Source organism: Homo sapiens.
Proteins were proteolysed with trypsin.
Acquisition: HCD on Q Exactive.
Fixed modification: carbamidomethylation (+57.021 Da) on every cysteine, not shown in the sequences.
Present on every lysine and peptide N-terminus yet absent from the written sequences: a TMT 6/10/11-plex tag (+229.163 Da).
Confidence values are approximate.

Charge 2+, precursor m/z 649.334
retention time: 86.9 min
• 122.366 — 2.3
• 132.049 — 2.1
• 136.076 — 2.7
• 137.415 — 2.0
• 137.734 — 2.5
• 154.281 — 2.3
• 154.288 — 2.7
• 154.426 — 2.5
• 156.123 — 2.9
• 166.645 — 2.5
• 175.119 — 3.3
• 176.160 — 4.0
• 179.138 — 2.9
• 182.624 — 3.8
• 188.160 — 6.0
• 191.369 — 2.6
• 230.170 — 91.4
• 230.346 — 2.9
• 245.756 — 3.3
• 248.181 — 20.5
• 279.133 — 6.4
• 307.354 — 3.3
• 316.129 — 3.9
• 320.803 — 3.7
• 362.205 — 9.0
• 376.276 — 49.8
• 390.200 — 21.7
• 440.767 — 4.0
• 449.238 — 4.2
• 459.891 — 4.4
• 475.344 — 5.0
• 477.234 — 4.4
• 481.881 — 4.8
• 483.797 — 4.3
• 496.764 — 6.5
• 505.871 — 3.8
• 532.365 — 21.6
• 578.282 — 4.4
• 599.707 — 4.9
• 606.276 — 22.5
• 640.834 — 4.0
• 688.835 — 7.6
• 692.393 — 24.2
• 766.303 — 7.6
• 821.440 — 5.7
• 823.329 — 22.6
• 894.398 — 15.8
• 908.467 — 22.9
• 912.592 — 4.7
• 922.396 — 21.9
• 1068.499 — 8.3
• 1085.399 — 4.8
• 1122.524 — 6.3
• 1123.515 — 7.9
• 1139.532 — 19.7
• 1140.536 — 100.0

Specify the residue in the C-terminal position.
Lysine, K.

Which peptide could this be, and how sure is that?
CSECGVK
How sure: 99%
Other possibilities: none close

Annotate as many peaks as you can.
376.276 -> y1; 475.344 -> y2; 532.365 -> y3; 692.393 -> y4; 821.440 -> y5; 908.467 -> y6; 390.200 -> b1; 477.234 -> b2; 606.276 -> b3; 766.303 -> b4; 823.329 -> b5; 922.396 -> b6; 362.205 -> a1; 449.238 -> a2; 578.282 -> a3; 894.398 -> a6; 230.170 -> whole tag

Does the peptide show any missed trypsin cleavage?
Missed cleavages: none.

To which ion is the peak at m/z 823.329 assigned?
m/z: 823.329 | Ion: b5 | Description: the first 5 residues (CSECG), charge 1+

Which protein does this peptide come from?
Protein unc-13 homolog B (UNC13B, O14795), residues 508 to 514.